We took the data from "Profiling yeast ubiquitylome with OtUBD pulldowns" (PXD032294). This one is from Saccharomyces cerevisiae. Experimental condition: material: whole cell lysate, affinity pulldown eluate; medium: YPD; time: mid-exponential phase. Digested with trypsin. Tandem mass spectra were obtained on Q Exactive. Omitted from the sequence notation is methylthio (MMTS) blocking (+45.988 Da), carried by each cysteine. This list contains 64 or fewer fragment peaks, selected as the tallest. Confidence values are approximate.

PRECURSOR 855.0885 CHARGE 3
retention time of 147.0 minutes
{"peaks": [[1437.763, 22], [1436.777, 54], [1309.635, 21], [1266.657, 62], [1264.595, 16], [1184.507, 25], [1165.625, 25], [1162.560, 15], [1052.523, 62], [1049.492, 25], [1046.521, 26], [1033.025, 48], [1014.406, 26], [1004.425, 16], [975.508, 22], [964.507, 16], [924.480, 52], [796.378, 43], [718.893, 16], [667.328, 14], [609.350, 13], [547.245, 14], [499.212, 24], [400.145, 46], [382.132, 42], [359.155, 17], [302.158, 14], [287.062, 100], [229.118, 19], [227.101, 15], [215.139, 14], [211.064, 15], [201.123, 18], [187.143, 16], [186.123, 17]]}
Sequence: HCLVN[+0.9840]GLDDIGITLQKEEYISR (98%)
Formula: C110H179N29O37S2 | Mass error: -0.8 ppm | Share of listed intensity explained: 74% | Bonds covered: 13 of 21 | Measured neutral mass: 2562.244 Da
Fragment assignments: int. IT-CO 187.14, int. IS 201.12, int. IT 215.14, int. LD 229.12, b2+ 287.06, b3-H2O+ 382.13, b3+ 400.15, b4+ 499.21, y5+ 667.33, y12++ 718.89, y6+ 796.38, y7+ 924.48, y17++ 975.51, b9+ 1014.41, y18++ 1033.03, y8+ 1052.52, y9+ 1165.63, b11+ 1184.51, y10+ 1266.66, y12+ 1436.78